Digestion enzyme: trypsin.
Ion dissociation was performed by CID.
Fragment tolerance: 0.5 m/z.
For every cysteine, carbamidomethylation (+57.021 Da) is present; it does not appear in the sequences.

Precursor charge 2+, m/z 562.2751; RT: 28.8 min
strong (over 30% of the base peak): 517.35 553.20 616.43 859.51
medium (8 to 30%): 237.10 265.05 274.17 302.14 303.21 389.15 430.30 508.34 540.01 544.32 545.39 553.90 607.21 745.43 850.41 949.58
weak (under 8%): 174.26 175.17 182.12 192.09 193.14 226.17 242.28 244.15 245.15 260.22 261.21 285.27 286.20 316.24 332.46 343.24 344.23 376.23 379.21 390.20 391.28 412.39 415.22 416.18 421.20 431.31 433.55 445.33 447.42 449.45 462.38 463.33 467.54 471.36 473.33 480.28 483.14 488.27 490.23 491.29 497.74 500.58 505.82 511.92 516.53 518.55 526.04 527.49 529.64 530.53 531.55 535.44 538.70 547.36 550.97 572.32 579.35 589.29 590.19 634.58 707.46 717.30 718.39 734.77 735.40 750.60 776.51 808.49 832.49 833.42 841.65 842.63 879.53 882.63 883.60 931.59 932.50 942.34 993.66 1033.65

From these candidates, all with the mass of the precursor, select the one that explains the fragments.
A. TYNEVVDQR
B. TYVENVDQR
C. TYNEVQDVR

Best fit: C
Series b and y, matched ions: 13 for A, 10 for B and 16 for C.

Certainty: very high, 99%
Explained peaks: 175.17 -> y1; 237.10 -> a2; 265.05 -> b2; 274.17 -> y2; 379.21 -> b3; 389.15 -> y3; 390.20 -> y3 iso1; 430.30 -> y7++; 480.28 -> a4; 490.23 -> b4-H2O; 491.29 -> b4-NH3; 508.34 -> b4; 511.92 -> y8++; 517.35 -> y4; 518.55 -> y4 iso1; 553.20 -> prec-H2O++; 589.29 -> b5-H2O; 607.21 -> b5; 616.43 -> y5; 717.30 -> b6-H2O; 735.40 -> b6; 745.43 -> y6; 832.49 -> b7-H2O; 850.41 -> b7; 859.51 -> y7; 931.59 -> b8-H2O; 932.50 -> b8-NH3; 949.58 -> b8